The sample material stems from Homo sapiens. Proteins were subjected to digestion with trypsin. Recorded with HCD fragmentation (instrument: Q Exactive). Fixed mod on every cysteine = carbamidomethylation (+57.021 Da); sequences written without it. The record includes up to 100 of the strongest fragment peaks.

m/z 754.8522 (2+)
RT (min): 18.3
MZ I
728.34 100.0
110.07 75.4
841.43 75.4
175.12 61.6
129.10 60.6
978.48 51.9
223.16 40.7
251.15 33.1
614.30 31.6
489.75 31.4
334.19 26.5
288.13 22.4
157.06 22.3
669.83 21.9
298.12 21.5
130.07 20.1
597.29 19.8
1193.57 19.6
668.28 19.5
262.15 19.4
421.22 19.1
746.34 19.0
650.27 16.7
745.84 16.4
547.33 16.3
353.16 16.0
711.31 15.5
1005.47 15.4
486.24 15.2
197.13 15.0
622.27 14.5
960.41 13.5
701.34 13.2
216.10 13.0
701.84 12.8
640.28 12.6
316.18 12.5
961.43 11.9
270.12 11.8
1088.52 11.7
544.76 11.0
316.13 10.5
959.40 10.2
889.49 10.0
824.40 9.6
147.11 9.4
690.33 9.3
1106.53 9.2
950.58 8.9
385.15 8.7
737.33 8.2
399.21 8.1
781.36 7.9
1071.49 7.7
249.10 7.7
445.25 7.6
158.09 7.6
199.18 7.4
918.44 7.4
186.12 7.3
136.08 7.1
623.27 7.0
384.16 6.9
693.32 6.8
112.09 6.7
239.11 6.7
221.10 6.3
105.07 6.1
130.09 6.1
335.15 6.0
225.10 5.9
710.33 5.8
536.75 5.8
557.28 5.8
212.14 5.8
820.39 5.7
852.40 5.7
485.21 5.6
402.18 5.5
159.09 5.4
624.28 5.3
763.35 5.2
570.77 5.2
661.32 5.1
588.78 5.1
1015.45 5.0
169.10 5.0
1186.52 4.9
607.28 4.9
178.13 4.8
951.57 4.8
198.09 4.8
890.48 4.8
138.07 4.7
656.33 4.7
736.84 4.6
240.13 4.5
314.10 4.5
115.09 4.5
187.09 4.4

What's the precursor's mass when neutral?
1507.690 Da, from (m/z − 1.00728) × 2.

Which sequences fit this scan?
EWSQHINGASHSR - near certain

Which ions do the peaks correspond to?
immonium H 110.07; immonium R-NH3 112.09; y1-NH3 158.09; immonium W 159.09; y1 175.12; internal-SQ-H2O 198.09; internal-SQ 216.10; internal-HI-CO 223.16; internal-SH 225.10; internal-HI 251.15; y2 262.15; a2 288.13; b2-H2O 298.12; b2 316.13; internal-SQH-H2O 335.15; internal-SQH 353.16; internal-WSQ-H2O 384.16; b3-H2O 385.15; y3 399.21; internal-WSQ 402.18; y8++ 421.22; y4 486.24; y9++ 489.75; y10-H2O++ 544.76; y5 557.28; y11-NH3++ 588.78; y11++ 597.29; y6 614.30; b11++ 624.28; a5 640.28; b5-H2O 650.27; b5 668.28; y12++ 690.33; y7-H2O 710.33; y7-NH3 711.31; y7 728.34; p-H2O++ 745.84; p-NH3++ 746.34; b6-H2O 763.35; b6 781.36; y8-NH3 824.40; y8 841.43; y9 978.48; y11 1193.57

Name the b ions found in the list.
b2, b5, b6 and b11.

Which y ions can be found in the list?
y1, y2, y3, y4, y5, y6, y7, y8, y9, y11 and y12.

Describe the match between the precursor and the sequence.
Error -1.2 ppm vs. calculated m/z 754.8531.

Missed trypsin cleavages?
There are none.